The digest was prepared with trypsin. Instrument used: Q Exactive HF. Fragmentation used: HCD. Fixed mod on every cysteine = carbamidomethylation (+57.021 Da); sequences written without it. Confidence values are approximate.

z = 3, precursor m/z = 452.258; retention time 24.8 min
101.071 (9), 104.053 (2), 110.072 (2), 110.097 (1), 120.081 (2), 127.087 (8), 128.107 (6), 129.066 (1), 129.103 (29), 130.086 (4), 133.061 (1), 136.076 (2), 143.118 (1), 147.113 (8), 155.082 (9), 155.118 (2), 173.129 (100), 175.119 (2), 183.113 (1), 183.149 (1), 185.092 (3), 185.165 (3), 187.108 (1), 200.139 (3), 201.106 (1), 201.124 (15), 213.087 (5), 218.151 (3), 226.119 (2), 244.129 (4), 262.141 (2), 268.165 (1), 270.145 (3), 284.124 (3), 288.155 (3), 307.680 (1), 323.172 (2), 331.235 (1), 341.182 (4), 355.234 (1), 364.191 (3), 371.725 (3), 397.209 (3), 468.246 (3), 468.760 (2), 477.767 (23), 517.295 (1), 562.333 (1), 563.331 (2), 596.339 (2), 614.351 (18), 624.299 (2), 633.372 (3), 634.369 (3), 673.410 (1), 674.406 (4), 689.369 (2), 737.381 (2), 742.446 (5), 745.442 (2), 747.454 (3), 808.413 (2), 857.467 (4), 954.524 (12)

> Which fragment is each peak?
y1 147.11 | y2 218.15 | y3 331.24 | y5 517.30 | y6 614.35 | y6++ 307.68 | y7 742.45 | y7++ 371.73 | y8 857.47 | y9 954.52 | y9++ 477.77 | b2 201.12 | b3 288.16 | y1-H2O 129.10 | y1-NH3 130.09 | y2-H2O 200.14 | y6-H2O 596.34 | y9-H2O++ 468.76 | b2-H2O 183.11 | b3-H2O 270.15 | a2 173.13 | PG-CO internal 127.09 | PG internal 155.08 | PD-CO internal 185.09 | VS internal 187.11 | PD internal 213.09 | DK internal 244.13 | PGE internal 284.12 | PDK internal 341.18 | PGEL internal 397.21 | PGELA internal 468.25 | PDKPGE internal 624.30

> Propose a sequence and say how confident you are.
TVSIPDKPGELAK (99%)

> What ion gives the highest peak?
The peak at m/z 173.129 is the ion a2, which here means the first 2 residues (TV), charge 1+, minus CO.

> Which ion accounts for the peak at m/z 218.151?
The ion y2 gives the peak at m/z 218.151; it corresponds to the last 2 residues (AK), charge 1+.

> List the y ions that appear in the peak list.
y1, y2, y3, y5, y6, y7, y8 and y9.